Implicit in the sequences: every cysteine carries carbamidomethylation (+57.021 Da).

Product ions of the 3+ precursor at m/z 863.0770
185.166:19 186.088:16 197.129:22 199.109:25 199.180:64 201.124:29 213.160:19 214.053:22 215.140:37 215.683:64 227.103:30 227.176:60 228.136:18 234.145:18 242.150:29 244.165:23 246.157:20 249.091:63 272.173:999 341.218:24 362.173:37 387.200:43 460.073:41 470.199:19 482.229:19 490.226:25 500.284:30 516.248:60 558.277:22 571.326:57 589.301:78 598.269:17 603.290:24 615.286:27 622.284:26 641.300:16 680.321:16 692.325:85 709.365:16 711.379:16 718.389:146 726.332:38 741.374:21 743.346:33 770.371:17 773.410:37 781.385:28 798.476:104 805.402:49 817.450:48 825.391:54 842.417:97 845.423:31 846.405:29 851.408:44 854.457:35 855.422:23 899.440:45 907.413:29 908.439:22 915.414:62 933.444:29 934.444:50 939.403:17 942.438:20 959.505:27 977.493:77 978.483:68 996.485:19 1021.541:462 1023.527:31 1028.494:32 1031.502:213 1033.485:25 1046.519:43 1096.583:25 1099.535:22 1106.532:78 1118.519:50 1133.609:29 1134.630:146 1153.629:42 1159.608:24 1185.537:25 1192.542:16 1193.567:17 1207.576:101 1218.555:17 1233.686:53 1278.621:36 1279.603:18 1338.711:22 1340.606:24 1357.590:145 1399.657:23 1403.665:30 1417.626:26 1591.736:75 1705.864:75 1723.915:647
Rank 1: VMAQNAAGVGPPSEATECVFALDPR
ID confidence: 0.99
Not ruled out: nothing close
Modified residues: only the fixed ones
Theoretical neutral mass: 2586.2207 Da
Explained intensity: 35%
Bonds covered: 15 of 24
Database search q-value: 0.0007
Protein match: Titin isoform X1 (ttn.1, A0AC58GHJ4)
Protein positions: 9957-9981
Organism: Danio rerio
Neutral mass: 2586.209 Da
Stretches of unproven order: V1-A6, A7-G8, P12-E14, P24-R25
Fragment ions:
228.136: int. AGV
272.173: y2
387.200: y3
500.284: y4
571.326: y5
598.269: b6-NH3
615.286: b6
718.389: y6
726.332: b8-NH3
743.346: b8
817.450: y7
825.391: b9-NH3
842.417: b9
899.440: b10
942.438: y18-H2O(2+)
977.493: y8
978.483: b11-H2O
996.485: b11
1106.532: y9
1207.576: y10
1278.621: y11
1591.736: y14

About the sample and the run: The sample was obtained from Danio rerio. Sample conditions: material: regenerating mandible tissue. Proteolytic enzyme: trypsin. Data were collected on Q Exactive HF. Where isotope peaks gave a fragment's charge, it was converted to its singly charged m/z.